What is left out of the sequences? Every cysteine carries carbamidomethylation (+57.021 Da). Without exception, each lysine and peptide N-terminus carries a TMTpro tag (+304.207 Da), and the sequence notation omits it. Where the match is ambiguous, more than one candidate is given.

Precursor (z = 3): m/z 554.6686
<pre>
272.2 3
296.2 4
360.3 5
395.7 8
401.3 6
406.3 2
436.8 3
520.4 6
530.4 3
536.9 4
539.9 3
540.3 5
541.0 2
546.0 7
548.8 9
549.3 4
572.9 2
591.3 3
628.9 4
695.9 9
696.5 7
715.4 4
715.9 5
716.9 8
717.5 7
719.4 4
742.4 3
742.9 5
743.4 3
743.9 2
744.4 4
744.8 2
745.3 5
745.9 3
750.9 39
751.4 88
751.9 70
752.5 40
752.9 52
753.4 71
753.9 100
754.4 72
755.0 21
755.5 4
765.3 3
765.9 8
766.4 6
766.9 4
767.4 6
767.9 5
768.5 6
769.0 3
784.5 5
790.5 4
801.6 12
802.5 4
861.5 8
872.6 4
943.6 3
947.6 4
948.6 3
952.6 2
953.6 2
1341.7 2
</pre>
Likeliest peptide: TNAQAAPKPR 90%
Mods: only the fixed ones | Mass error: -1.8 ppm | Protein match: Microtubule-associated protein 1S (MAP1S, Q66K74) | Position in protein: 554-563 | Taxon: Homo sapiens | Order not fixed by the main ion series: P7-K8, P9-R10
Identified fragments:
y2: 272.2
b1: 406.3
y5^2: 436.8
b2: 520.4
precursor-H2O^3: 548.8
b3: 591.3
y9^2: 628.9
b8^2: 695.9
b4: 719.4
b5: 790.5
y4: 801.6
y4+i: 802.5
b6: 861.5
y5: 872.6
y6: 943.6

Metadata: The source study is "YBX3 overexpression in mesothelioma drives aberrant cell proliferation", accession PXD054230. The sample is from Homo sapiens. OOPS (AGPC phase partition) interfaces and inputs solubilised in RapiGest, reduced, alkylated, trypsin digested, TMTpro labelled, high-pH reverse-phase fractionated; nano-LC C18 on Orbitrap Eclipse, DDA with TMT MS2/MS3. The sample: material: cultured cells; mixed conditions: mesothelioma patient-derived cell lines 7T, 8T, 13T and healthy primary control cells. The protein sample was treated with trypsin for digestion. These are CID spectra. MS2 resolution: low (0.5 m/z tolerance).